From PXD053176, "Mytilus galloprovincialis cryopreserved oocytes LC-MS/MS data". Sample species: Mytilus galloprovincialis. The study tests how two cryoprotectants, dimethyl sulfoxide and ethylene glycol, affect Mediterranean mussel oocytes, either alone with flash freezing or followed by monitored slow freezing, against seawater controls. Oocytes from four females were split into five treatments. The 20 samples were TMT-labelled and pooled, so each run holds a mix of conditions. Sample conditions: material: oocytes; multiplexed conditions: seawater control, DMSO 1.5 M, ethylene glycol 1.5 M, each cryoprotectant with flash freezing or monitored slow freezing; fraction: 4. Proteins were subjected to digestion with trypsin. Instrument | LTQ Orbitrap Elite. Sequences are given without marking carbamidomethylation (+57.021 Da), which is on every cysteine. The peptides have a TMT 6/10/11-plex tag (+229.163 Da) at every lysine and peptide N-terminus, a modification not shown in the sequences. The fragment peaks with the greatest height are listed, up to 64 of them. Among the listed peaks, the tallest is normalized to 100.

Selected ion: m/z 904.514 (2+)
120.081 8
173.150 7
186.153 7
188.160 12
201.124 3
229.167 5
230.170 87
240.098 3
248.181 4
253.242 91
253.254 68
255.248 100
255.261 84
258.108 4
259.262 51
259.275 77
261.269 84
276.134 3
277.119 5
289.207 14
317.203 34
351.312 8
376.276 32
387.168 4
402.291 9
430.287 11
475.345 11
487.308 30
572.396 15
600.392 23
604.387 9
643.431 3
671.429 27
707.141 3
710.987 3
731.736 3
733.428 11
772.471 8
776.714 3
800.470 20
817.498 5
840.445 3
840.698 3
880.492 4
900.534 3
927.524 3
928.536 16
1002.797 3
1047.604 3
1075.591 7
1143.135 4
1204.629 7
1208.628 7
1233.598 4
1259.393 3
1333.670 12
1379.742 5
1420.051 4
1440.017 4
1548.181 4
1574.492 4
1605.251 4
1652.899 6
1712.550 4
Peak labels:
  376.28 y1
  475.35 y2
  604.39 y3
  733.43 y4
  880.49 y5
  1208.63 y8
  317.20 b1
  430.29 b2
  487.31 b3
  600.39 b4
  671.43 b5
  800.47 b6
  928.54 b7
  1075.59 b8
  1204.63 b9
  289.21 a1
  402.29 a2
  572.40 a4
  643.43 a5
  772.47 a6
  900.53 a7
  1047.60 a8
  120.08 imm(F)
  230.17 intact tag
Candidate sequences: {"SLGLAEQFEEVK": "99%"}
Chemical formula: C76[13C]8H136N16[15N]2O25
Calculated monoisotopic mass: 1807.0133 Da
Bond coverage: 11 of 11
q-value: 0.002
Source protein: Pyruvate carboxylase (MGAL_10B041924, A0A8B6G4G5)
Location: 446-457
Specificity: one end was not made by the enzyme